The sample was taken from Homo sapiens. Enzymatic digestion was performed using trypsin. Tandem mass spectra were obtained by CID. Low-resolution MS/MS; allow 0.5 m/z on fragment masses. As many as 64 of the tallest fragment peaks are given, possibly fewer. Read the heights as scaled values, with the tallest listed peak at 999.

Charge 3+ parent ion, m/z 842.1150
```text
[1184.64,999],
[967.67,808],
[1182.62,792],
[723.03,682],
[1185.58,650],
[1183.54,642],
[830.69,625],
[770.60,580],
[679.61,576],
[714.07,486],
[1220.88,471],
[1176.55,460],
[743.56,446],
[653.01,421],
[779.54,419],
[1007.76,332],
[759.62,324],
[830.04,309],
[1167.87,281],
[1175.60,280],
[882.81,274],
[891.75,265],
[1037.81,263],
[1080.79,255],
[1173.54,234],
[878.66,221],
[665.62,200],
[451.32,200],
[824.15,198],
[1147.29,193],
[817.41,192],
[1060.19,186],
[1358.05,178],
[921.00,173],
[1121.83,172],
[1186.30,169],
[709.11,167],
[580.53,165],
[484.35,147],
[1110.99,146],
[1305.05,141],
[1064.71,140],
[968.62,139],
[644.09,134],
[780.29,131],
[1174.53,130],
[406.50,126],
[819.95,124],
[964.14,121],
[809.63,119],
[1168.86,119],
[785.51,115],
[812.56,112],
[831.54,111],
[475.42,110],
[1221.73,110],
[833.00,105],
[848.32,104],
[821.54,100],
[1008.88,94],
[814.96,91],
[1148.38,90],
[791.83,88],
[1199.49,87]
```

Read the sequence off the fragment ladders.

For precursor m/z 842.1150 and charge 3+: neutral mass 2523.323 Da.

y series, C-terminal residue first, counted from water plus a proton (19.018):
y1 451.32: +432.30 = K(+304.21)
y3 743.56: +292.24 = possibly E + Y (order not shown)
y4 830.69: +87.13 = S
y5 967.67: +136.98 = H
y6 1080.79: +113.12 = L/I
y7 1167.87: +87.08 = S
y8 1305.05: +137.18 = H
What is left from the last y ion to MH+: 1219.28 = residues left unassigned

b ions in order from the N-terminus, measured from a proton (1.007):
b1 406.50: +405.49 = T with the terminal +304.21
b ion 878.66: +472.16 = residues left unassigned
b ion 1007.76: +129.10 = E
b ion 1064.71: +56.95 = G
b ion 1121.83: +57.12 = G
b ion 1220.88: +99.05 = V
b ion 1358.05: +137.17 = H

That gives (tmtpro)-T[472.16]EGGVHSLHS[292.24]K(tmtpro); these steps do not settle the rest. Any L could be I.

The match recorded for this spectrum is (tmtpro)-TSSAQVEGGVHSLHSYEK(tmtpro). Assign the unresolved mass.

SSAQV accounts for the 472.16 gap (calc. 472.228).
YE accounts for the 292.24 gap (calc. 292.106).
Peptide mass: 2523.321 Da (calculated).

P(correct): 99%
Annotation:
  451.32 y1
  743.56 y3
  830.69 y4
  967.67 y5
  1080.79 y6
  1167.87 y7
  1305.05 y8
  653.01 y8++
  759.62 y11++
  824.15 y12++
  1060.19 y17++
  406.50 b1
  878.66 b6
  1007.76 b7
  1064.71 b8
  1121.83 b9
  1220.88 b10
  1358.05 b11
  679.61 b11++
  723.03 b12++
  848.32 b14++
  891.75 b15++
  1037.81 b17++
  812.56 y4-H2O
  475.42 b2-H2O
  714.07 b12-H2O++
  770.60 b13-H2O++
  882.81 b15-H2O++
  580.53 y2 or b3
  779.54 b5 or b13++
  964.14 b16-H2O++ or y15-H2O++
  831.54 y4 isotope
  968.62 y5 isotope
  1008.88 b7 isotope
  1168.86 y7 isotope
  1221.73 b10 isotope